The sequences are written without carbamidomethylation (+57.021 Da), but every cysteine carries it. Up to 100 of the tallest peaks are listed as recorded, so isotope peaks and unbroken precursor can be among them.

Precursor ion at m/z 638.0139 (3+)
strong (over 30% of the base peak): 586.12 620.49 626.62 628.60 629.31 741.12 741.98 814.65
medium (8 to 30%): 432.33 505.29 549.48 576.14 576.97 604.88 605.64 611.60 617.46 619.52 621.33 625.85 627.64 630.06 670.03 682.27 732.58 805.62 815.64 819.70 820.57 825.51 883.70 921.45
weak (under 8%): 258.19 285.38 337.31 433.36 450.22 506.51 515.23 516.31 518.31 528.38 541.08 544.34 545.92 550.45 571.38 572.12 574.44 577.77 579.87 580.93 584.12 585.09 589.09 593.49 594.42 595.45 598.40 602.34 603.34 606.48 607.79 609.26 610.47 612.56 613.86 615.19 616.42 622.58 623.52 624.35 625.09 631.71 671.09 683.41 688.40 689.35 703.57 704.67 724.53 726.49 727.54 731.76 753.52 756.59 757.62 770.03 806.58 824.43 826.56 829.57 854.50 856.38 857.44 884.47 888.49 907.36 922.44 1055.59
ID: VGKFPTQVSHQESLVQK
Assignment confidence: 0.99
PTMs: none | Elemental formula: C85H138N24O26 | Bond coverage: 8 of 16
Ions assigned: 741.12 -> y13^2, 814.65 -> y14^2, 586.12 -> y15^3, 432.33 -> b4, 605.64 -> b11^2, 819.70 -> b15^2, 883.70 -> b16^2, 805.62 -> y14-H2O^2, 670.03 -> b12^2, 433.36 -> b4+i, 574.44 -> y5, 1055.59 -> y9

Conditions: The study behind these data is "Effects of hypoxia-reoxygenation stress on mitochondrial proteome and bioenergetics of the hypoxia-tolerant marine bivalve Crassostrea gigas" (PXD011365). Sample from Magallana gigas. Protease for the digest: trypsin. The fragment scans are low resolution (about ±0.5 m/z).